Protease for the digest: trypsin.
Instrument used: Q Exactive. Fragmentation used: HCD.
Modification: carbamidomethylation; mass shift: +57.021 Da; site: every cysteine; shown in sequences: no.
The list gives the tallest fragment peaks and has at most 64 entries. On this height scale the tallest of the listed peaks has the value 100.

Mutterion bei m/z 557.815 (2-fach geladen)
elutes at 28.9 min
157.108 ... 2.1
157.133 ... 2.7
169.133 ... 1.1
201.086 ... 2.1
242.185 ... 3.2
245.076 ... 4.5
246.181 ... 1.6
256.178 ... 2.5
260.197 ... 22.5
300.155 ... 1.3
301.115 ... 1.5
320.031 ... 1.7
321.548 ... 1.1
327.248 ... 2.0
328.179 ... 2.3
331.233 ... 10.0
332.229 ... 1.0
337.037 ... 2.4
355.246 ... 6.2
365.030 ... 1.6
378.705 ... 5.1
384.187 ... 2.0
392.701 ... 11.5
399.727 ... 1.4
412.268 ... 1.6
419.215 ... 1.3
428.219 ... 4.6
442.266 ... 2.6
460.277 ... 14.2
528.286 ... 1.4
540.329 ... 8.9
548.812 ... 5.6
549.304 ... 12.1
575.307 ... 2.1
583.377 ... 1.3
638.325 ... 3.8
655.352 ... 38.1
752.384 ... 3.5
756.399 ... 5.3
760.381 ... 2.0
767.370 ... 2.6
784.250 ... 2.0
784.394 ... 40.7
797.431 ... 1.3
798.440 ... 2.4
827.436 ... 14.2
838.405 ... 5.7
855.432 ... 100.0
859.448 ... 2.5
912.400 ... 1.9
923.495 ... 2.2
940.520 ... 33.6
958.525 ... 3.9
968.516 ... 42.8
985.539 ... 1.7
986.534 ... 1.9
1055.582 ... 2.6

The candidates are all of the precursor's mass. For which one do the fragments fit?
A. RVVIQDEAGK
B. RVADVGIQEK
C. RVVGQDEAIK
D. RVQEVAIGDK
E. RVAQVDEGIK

Best fit: C

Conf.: 99%
Fragment assignments: y2 +IK (260.197); y3 +A (331.233); y4 +E (460.277); y5 +D (575.307); y7 +GQ (760.381); y8 +V (859.448); y9 +V (958.525); b2 +RV (256.178); b3 +V (355.246); b4 +G (412.268); b5 +Q (540.329); b6 +D (655.352); b6^2 (328.179); b7 +E (784.394); b7^2 (392.701); b8 +A (855.432); b8^2 (428.219); b9 +I (968.516); y2-H2O (242.185); y4-H2O (442.266); y9-H2O (940.520); b6-NH3 (638.325); b7-NH3 (767.370); b7-NH3^2 (384.187); b8-NH3 (838.405); b8-H2O^2 (419.215); a3 (327.248); a7 (756.399); a8 (827.436); prec-H2O^2 (548.812); prec-NH3^2 (549.304); int(EA) (201.086); int(DE) (245.076); int(GQD) (301.115)